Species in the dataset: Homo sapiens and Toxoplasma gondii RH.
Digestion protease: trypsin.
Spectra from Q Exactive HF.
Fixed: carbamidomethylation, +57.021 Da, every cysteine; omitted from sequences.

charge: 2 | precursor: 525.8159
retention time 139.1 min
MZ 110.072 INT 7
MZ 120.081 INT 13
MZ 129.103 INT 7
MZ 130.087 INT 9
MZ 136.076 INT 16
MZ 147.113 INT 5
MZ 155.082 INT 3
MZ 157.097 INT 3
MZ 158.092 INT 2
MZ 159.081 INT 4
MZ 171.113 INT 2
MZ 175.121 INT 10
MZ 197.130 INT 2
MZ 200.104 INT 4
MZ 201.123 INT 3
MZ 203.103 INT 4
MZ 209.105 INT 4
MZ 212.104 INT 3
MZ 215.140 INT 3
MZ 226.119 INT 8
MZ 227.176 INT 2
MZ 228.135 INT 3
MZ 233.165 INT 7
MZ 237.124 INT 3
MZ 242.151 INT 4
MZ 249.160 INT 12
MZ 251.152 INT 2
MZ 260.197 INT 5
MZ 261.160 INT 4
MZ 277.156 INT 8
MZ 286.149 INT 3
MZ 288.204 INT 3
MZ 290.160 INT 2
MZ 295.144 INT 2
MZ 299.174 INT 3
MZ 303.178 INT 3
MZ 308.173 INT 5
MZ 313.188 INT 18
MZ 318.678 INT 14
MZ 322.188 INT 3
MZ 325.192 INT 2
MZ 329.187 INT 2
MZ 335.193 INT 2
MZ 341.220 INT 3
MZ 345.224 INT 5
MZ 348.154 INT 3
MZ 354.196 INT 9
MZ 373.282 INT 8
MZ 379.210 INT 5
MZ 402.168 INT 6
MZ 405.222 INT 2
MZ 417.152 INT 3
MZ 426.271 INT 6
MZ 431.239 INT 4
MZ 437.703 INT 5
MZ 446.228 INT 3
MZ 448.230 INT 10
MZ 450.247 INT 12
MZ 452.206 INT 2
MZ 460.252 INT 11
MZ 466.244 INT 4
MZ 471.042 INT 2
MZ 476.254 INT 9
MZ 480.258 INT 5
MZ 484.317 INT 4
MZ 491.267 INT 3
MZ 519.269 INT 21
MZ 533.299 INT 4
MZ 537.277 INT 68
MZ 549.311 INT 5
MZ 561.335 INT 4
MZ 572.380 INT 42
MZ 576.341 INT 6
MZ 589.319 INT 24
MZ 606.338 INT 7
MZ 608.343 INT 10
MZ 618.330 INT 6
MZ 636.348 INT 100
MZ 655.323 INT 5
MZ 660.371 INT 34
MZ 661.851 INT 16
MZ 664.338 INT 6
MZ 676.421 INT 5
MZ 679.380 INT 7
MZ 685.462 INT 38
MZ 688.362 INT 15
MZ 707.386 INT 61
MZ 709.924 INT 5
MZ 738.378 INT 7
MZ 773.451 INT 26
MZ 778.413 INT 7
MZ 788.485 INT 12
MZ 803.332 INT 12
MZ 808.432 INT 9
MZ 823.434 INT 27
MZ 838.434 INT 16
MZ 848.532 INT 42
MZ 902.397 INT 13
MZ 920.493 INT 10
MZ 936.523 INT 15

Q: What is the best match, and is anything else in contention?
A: TTYIAQLLK (99%)

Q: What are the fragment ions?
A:
m/z 129.103: y1-H2O
m/z 130.087: y1-NH3
m/z 136.076: imm(Y)
m/z 147.113: y1
m/z 203.103: b2
m/z 260.197: y2
m/z 348.154: b3-H2O
m/z 373.282: y3
m/z 484.317: y4-NH3
m/z 572.380: y5
m/z 685.462: y6
m/z 848.532: y7

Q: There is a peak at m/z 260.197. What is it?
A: Assignment for m/z 260.197: y2, i.e. the last 2 residues (LK), charge 1+.